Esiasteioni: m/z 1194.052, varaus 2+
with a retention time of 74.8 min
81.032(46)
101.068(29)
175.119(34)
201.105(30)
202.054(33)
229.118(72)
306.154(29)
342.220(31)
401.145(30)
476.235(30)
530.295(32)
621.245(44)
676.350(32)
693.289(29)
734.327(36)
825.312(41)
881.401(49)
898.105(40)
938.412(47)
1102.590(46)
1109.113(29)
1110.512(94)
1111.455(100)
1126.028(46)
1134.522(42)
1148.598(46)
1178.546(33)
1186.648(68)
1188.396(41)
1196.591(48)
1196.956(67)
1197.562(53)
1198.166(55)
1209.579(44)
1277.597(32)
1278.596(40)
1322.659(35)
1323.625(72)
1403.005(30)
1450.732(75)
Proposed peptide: EVMEDGYLQLVQTFLDDSER
Assignment confidence: fairly confident, 90%
PTMs: none; Elemental formula: C103H159N25O38S; Share of listed intensity explained: 33%; Cleavages seen: 9 of 19; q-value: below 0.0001; From protein: HPt domain-containing protein (PP_4362, Q88EU1)
Ions assigned: 175.119 -> y1+, 621.245 -> y5+, 734.327 -> y6+, 881.401 -> y7+, 1110.512 -> y9+, 1209.579 -> y10+, 1322.659 -> y11+, 1450.732 -> y12+, 229.118 -> b2+, 1178.546 -> b10+, 1277.597 -> b11+, 1278.596 -> b11+ iso1

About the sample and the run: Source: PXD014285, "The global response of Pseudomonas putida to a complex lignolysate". The biological source of the sample is Pseudomonas putida KT2440. Sample details: strain: KT2440; material: cell pellet; time: 10 hours. The protease used was trypsin. Acquisition was done on 6550 iFunnel Q-TOF LC/MS.